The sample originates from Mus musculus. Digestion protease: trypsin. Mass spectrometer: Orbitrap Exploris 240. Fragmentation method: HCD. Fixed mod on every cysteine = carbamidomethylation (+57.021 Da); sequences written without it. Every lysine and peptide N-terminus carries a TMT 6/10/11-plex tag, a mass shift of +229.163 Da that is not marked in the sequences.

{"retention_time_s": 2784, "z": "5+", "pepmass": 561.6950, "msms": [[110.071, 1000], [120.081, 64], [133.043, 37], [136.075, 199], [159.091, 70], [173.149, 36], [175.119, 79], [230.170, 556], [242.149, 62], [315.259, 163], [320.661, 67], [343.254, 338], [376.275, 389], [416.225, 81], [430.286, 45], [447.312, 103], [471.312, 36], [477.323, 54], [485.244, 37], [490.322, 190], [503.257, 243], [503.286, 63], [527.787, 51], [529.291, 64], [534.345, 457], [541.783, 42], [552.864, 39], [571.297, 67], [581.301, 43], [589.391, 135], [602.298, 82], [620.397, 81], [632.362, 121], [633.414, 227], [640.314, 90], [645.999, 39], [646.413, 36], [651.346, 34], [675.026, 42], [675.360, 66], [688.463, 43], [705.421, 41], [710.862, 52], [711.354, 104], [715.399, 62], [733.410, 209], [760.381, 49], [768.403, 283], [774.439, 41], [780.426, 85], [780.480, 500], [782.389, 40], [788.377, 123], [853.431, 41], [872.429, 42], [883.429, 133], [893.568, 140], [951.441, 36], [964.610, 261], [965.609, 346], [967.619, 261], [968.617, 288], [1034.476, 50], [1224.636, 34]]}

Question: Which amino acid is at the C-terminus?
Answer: The residue is arginine (R).

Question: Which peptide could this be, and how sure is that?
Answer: VTMATHPDGFRLEGPLAAAHSSGPR, near certain, 99%

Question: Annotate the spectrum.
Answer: y1 at 175.12, y4 at 416.23, y5 at 503.26, y6 at 640.31, y6²⁺ at 320.66, y7 at 711.35, y8 at 782.39, y9 at 853.43, b2 at 430.29, b4 at 632.36, b5 at 733.41, b8²⁺ at 541.78, b14³⁺ at 581.30, b16³⁺ at 651.35, b17³⁺ at 675.03, y5-H2O at 485.24, b5-H2O at 715.40, imm(H) at 110.07, imm(F) at 120.08, intact tag at 230.17, b17³⁺ iso1 at 675.36

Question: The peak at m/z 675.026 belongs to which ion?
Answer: m/z 675.026 is b17³⁺: the first 17 residues (VTMATHPDGFRLEGPLA), charge 3+.

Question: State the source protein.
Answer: Aspartate dehydrogenase domain-containing protein (Aspdh, Q9DCQ2), residues 152 to 176.

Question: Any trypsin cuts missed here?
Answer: 1, C-terminal to R11.

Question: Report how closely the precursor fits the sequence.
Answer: The calculated value is m/z 561.6951, and the resulting error is -0.2 ppm.